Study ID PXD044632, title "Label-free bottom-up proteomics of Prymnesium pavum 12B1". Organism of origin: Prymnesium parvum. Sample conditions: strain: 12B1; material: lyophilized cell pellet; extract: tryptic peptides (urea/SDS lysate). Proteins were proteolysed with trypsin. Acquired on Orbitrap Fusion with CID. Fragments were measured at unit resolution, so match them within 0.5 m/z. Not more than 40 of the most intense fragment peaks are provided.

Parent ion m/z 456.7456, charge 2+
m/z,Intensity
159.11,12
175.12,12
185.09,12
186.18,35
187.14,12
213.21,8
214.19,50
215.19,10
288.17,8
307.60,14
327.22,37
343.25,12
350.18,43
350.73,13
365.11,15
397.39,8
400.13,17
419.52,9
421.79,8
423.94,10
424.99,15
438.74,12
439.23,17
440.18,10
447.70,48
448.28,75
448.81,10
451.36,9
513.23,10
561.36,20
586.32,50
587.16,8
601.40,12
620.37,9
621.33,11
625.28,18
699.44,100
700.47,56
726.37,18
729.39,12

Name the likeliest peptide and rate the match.
NVLGEGPAR (0.98)

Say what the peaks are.
175.12	y1
186.18	a2
214.19	b2
327.22	b3
343.25	y3
350.18	y7++
400.13	y4 or y8++
447.70	p-H2O++
513.23	b5
586.32	y6
587.16	y6 M+1
699.44	y7
700.47	y7 M+1

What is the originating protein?
Uncharacterized protein (AB1Y20_012737, A0AB34ILH2), residues 449 to 457.

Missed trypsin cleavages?
No site was missed.